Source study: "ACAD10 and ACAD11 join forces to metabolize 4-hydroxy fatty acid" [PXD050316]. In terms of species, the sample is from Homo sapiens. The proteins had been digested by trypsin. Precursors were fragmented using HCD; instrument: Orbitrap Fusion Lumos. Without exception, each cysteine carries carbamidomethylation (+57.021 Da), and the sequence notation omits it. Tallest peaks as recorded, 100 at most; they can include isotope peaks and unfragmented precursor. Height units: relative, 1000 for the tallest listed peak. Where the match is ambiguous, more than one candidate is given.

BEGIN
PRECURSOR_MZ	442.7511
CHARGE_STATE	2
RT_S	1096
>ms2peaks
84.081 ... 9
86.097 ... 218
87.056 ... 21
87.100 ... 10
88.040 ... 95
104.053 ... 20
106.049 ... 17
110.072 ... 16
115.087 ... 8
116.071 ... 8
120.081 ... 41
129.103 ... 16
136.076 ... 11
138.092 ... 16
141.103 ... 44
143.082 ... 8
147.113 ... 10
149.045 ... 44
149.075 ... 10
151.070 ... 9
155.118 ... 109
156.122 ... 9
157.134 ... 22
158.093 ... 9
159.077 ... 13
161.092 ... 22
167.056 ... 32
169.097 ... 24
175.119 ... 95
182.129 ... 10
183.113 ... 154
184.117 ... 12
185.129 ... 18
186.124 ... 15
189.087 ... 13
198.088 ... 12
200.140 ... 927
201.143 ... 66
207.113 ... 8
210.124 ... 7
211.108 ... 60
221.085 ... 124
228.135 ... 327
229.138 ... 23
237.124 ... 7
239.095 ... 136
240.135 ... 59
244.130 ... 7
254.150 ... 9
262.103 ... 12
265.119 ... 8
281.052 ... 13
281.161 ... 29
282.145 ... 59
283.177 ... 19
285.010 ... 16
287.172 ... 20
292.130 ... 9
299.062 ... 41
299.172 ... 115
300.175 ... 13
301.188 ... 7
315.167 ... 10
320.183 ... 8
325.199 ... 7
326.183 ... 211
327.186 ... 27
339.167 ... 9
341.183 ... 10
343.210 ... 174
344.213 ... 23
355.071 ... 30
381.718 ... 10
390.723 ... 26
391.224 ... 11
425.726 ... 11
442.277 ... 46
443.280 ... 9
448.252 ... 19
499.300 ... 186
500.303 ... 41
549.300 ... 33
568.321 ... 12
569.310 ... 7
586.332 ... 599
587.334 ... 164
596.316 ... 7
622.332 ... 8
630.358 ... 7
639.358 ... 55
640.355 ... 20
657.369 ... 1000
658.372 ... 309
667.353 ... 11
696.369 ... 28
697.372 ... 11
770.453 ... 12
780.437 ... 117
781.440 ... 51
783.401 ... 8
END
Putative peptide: NLASGVPAR
Posterior probability: 99%
Modifications: none | Mass error: +0.1 ppm | Share of listed intensity explained: 74% | Backbone bonds with an ion: 6 of 8 | Precursor neutral mass: 883.488 Da | Cleavage: one end was not made by the enzyme
Assignments:
y1	175.12
y3	343.21
y5	499.30
y6	586.33
y7	657.37
y8	770.45
b2	228.14
b3	299.17
y1-NH3	158.09
y3-H2O	325.20
y3-NH3	326.18
y6-H2O	568.32
y6-NH3	569.31
y7-H2O++	320.18
b2-H2O	210.12
b2-NH3	211.11
b3-H2O	281.16
b3-NH3	282.15
a1	87.06
a2	200.14
internal-PA-CO	141.10
internal-LA-CO	157.13
internal-AS	159.08
internal-PA	169.10
internal-LA	185.13
internal-SGV	244.13
internal-GVP	254.15
internal-ASGV	315.17
internal-SGVP	341.18
L/I immonium	86.10
L/I immonium iso1	87.10
a2 iso1	201.14
b2 iso1	229.14
b3 iso1	300.18
y3-NH3 iso1	327.19
y3 iso1	344.21
y5 iso1	500.30
y6 iso1	587.33
y7 iso1	658.37